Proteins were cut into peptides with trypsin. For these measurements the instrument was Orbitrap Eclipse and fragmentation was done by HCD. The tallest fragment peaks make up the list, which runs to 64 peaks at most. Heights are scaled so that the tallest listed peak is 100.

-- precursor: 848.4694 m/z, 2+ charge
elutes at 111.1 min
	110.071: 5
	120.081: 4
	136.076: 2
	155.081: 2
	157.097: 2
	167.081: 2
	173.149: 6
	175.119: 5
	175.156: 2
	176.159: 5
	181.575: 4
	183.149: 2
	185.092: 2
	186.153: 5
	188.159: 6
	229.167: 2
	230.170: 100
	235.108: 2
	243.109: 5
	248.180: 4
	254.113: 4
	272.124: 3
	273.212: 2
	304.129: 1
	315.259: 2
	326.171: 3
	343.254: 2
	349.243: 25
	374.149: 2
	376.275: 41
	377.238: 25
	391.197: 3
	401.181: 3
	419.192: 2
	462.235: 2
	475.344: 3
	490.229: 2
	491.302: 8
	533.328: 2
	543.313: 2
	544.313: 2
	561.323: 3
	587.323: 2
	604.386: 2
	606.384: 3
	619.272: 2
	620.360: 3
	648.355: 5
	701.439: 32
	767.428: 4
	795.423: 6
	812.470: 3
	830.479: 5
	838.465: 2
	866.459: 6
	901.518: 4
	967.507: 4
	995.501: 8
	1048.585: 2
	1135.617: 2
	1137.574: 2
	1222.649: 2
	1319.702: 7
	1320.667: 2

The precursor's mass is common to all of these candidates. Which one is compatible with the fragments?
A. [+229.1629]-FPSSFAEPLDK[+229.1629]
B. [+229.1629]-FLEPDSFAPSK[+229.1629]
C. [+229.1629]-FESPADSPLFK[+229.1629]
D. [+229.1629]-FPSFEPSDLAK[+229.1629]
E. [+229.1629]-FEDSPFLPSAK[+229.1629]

Answer: A, [+229.1629]-FPSSFAEPLDK[+229.1629]. Counting the matched b and y ions gives 17 for A, 4 for B, 4 for C, 7 for D and 4 for E.

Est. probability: 99%
Assignments: 376.275 = y1 | 491.302 = y2 | 604.386 = y3 | 701.439 = y4 | 830.479 = y5 | 901.518 = y6 | 1048.585 = y7 | 1135.617 = y8 | 1222.649 = y9 | 1319.702 = y10 | 377.238 = b1 | 561.323 = b3 | 648.355 = b4 | 795.423 = b5 | 866.459 = b6 | 995.501 = b7 | 1320.667 = b10 | 812.470 = y5-18 | 543.313 = b3-18 | 349.243 = a1 | 533.328 = a3 | 620.360 = a4 | 767.428 = a5 | 838.465 = a6 | 967.507 = a7 | 157.097 = int. PS-28 | 167.081 = int. PS-18 | 185.092 = int. PS | 235.108 = int. SF | 254.113 = int. PSS-18 | 272.124 = int. PSS | 326.171 = int. PLD | 419.192 = int. PSSF | 490.229 = int. PSSFA | 619.272 = int. PSSFAE | 120.081 = imm. F | 230.170 = intact tag